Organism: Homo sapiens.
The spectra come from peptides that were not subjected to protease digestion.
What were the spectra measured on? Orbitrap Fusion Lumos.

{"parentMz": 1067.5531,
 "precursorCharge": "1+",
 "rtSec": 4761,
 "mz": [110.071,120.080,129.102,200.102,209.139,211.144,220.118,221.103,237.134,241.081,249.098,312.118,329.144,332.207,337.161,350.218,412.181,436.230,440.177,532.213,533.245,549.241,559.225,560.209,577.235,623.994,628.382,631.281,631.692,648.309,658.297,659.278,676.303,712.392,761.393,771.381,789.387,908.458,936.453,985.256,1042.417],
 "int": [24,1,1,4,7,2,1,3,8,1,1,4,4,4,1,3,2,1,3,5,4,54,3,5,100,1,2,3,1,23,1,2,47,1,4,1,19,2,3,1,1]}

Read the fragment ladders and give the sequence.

The uncharged mass of the precursor at m/z 1067.5531 (1+) is 1066.546 Da.

The b ladder begins at 1.007 (a proton) and is read from the N-terminus:
b2 241.081: +240.074 = tentatively C + H, order unknown
b3 312.118: +71.037 = A
b4 440.177: +128.059 = Q
b5 577.235: +137.058 = H
b6 676.303: +99.068 = V
b7 789.387: +113.084 = L/I
b8 936.453: +147.066 = F
Between the last b ion and the whole peptide (MH+ - H2O): 113.09 = L/I

That gives [240.074]AQHVLFL; these steps do not settle the rest. Any L could be I.

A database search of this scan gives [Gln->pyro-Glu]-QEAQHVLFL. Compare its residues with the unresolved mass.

240.074 = [Gln->pyro-Glu]-QE (calculated 240.075)
Peptide mass: 1066.545 Da (calculated).

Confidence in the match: 99%
Ion assignments: imm H at 110.071, imm F at 120.080, internal AQ at 200.102, internal HV-CO at 209.139, internal HV at 237.134, b2 at 241.081, b3 at 312.118, internal EAQ at 329.144, internal AQH at 337.161, internal HVL at 350.218, a4 at 412.181, internal AQHV at 436.230, b4 at 440.177, a5 at 549.241, b5-H2O at 559.225, b5-NH3 at 560.209, b5 at 577.235, y5 at 628.382, a6 at 648.309, b6-H2O at 658.297, b6-NH3 at 659.278, b6 at 676.303, a7 at 761.393, b7-H2O at 771.381, b7 at 789.387, a8 at 908.458, b8 at 936.453